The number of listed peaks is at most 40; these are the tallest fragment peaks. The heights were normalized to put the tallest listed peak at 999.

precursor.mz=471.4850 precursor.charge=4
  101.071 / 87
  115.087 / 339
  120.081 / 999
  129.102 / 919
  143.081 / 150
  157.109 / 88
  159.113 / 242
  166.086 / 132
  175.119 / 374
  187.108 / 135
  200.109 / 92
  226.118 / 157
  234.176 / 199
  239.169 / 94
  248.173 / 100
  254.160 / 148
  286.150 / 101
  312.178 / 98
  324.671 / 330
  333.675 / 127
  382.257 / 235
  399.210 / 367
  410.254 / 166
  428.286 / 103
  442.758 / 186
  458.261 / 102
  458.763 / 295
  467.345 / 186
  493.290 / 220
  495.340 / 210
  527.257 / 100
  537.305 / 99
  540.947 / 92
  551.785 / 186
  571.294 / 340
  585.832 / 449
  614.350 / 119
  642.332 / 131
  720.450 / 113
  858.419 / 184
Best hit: KSVLADQGKS[Phospho]FATASHR
Chance of being right: 0.99
Mods: phosphorylation on S10
Elemental formula: C77H128N25O28P
Mass error: +0.6 ppm
Intensity explained: 35%
Cleavages seen: 7 of 16
Stretches of unproven order: K1-L4, A5-D6, Q7-F11, T13-A14
Peak identities: 101.071: imm. Q, 120.081: imm. F, 157.109: y1-H2O, 175.119: y1, 200.109: y3 2+, 286.150: y5 2+, 312.178: y2, 399.210: y3, 428.286: b4, 571.294: y5, 614.350: b6, 642.332: y6, 858.419: y8-H3PO4

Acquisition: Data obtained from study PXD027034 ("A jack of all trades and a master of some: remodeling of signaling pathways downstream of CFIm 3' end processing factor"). The sample was taken from Homo sapiens. MS used: Q Exactive HF.